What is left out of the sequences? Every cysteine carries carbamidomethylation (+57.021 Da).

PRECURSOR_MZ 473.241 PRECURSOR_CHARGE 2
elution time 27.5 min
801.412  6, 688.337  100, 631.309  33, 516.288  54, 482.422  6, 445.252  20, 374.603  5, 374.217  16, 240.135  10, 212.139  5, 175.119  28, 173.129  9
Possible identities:
  GSLGDAAAQR [very strong, 99%]
PTMs: none
Formula: C37H64N14O15
Calculated monoisotopic mass: 944.4676 Da
Intensity explained: 92%
Backbone bonds with an ion: 7 of 9
Species: Pseudomonas aeruginosa
Measured neutral mass: 944.467 Da
Ions assigned:
y1 175.119
b3-H2O 240.135
y3 374.217
y4 445.252
y5 516.288
y6 631.309
y7 688.337
y8 801.412

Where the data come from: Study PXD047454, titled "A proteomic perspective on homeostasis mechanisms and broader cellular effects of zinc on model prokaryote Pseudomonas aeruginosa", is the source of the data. The sample material stems from Pseudomonas aeruginosa PAO1. Cell pellets lysed in HEPES/SDS, benzonase, DTT/iodoacetamide, magnetic bead (SP3-like) clean-up, trypsin digestion; C18 nanoLC 240-min gradient on Q Exactive, DDA top10 and DIA 24 m/z windows. Conditions of this sample: material: cells; medium: M9 minimal medium; time: 16 h (mid-log phase). Peptides were generated by digestion with trypsin. MS used: Q Exactive.